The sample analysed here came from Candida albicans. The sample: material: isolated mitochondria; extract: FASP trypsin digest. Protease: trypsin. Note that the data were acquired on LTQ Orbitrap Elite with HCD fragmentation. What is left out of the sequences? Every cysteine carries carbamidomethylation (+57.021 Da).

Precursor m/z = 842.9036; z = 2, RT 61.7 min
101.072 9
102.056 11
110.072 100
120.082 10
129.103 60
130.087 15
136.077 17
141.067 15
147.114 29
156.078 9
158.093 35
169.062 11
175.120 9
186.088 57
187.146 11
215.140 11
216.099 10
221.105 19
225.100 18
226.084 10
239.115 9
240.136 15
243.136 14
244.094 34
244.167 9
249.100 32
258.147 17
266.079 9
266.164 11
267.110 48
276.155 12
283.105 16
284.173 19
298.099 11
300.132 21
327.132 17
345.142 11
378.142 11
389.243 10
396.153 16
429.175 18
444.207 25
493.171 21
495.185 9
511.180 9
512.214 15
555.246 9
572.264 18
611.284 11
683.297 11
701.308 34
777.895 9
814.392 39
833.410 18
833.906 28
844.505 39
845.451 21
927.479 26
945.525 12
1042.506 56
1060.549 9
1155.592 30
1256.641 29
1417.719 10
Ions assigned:
ion	m/z
y1	147.114
y2	284.173
y3	444.207
y4	572.264
y5	701.308
y6	814.392
y7	927.479
y8	1042.506
y9	1155.592
y10	1256.641
b2	186.088
b3	300.132
b4	429.175
y1-H2O	129.103
y1-NH3	130.087
y2-H2O	266.164
y5-H2O	683.297
b2-NH3	169.062
b3-NH3	283.105
b5-H2O	512.214
a2	158.093
precursor-H2O++	833.906
int TI-CO	187.146
int TI	215.140
int NE-CO	216.099
int NE-H2O	226.084
int IE	243.136
int NE	244.094
int CH	298.099
int NET-H2O	327.132
int NET	345.142
imm Q	101.072
imm E	102.056
imm H	110.072
Candidates:
1. NANETIDIIEQCHK - 0.99
Modified residues: only the fixed ones
Mass error: +2.4 ppm
Bond coverage: 12 of 13
Protein: inorganic diphosphatase (CAALFM_C109440WA, Q5APF8)
Protein's organism: Candida albicans
Stretches of unproven order: N1-A2
Apparently also in the isolation window: EHEDLDGKLEELEK, charge 2, m/z 842.41; its peaks: b2 267.110, y2 276.155, y3 389.243, b3 396.153, b4 511.180, y8 945.525, y12 1417.719